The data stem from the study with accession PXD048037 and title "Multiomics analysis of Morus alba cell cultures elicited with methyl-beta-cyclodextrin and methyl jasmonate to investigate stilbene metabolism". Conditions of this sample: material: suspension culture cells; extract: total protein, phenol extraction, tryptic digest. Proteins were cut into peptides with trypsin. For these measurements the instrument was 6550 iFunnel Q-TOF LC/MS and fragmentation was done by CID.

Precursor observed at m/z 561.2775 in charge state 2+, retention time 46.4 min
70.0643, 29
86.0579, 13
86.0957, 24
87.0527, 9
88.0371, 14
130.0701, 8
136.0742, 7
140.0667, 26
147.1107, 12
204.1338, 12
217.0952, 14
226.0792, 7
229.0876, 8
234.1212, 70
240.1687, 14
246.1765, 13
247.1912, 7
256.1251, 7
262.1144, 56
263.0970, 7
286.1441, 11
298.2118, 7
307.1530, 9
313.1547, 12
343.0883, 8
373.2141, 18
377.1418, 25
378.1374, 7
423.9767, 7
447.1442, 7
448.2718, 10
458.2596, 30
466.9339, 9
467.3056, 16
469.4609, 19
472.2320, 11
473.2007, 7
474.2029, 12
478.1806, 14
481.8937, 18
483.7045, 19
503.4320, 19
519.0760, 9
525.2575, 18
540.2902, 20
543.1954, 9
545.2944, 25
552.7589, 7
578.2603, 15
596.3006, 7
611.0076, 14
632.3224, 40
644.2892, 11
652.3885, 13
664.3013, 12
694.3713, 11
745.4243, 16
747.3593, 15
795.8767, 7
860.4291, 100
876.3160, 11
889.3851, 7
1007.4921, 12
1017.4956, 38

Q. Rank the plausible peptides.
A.
1) NFDLSSPDVK - firm, 99%

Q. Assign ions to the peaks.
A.
860.4291: y8+
234.1212: a2+
262.1144: b2+
632.3224: y6+
458.2596: y4+
70.0643: immonium P
377.1418: b3+
545.2944: y5+
86.0957: immonium L/I
373.2141: y7++
88.0371: immonium D
246.1765: y2+
147.1107: y1+
1007.4921: y9+
664.3013: b6+
552.7589: precursor-NH3++
473.2007: b4-NH3+

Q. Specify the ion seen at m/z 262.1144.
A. Ion b2+ is the peak at m/z 262.1144: the first 2 residues (NF), charge 1+.